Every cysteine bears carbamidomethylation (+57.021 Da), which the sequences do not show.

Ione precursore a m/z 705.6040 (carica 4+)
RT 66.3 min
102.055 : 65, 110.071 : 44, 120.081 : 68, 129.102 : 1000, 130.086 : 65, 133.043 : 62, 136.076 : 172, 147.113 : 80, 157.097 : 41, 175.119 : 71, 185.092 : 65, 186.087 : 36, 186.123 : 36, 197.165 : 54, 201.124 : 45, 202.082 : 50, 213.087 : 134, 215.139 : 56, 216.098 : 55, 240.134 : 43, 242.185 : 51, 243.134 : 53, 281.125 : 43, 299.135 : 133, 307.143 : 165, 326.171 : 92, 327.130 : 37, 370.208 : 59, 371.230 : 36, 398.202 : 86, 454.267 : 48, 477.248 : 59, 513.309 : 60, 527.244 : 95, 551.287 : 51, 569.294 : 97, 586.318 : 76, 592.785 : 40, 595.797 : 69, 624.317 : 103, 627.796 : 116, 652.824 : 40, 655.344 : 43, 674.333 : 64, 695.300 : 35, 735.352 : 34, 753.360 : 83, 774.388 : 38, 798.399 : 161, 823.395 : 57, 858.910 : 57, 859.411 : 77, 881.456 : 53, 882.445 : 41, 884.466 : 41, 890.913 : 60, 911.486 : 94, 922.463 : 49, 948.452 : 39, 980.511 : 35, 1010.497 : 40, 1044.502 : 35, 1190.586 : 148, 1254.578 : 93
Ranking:
  KLETNPDIKPSNVEPM[+15.9949]EKEFGLCK (99%)
Molecular formula: C122H199N31O41S2; Calculated mass: 2818.3881 Da; Precursor error: -0.4 ppm; Cleavages seen: 14 of 23; Order not fixed by the main ion series: K1-L2, T4-N5, P6-D7, P10-E14, P15-M16, G21-L22
Ion assignments: 147.113 [y1]; 307.143 [y2]; 477.248 [y4]; 624.317 [y5]; 753.360 [y6]; 881.456 [y7]; 1010.497 [y8]; 1254.578 [y10]; 627.796 [y10(2+)]; 890.913 [y15(2+)]; 242.185 [b2]; 371.230 [b3]; 586.318 [b5]; 798.399 [b7]; 911.486 [b8]; 129.102 [y1-H2O]; 130.086 [y1-NH3]; 735.352 [y6-H2O]; 1190.586 [y10-CH4SO]; 595.797 [y10-CH4SO(2+)]; 454.267 [b4-H2O]; 569.294 [b5-NH3]; 281.125 [internal-PSN-H2O]; 299.135 [internal-PSN]; 326.171 [internal-PDI]; 327.130 [internal-NPD]; 398.202 [internal-PSNV]; 527.244 [internal-PSNVE]; 102.055 [imm. E]; 120.081 [imm. F]; 133.043 [imm. C(cam)]

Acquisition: Biological source: Homo sapiens. Sample conditions: strain: HUVEC (primary human umbilical vein endothelial cells); material: endothelial cells; treatment: interleukin 1-beta; extract: nuclear protein fraction; method: label-free DDA, Q Exactive. Digestion enzyme: trypsin. The fragments were produced by HCD.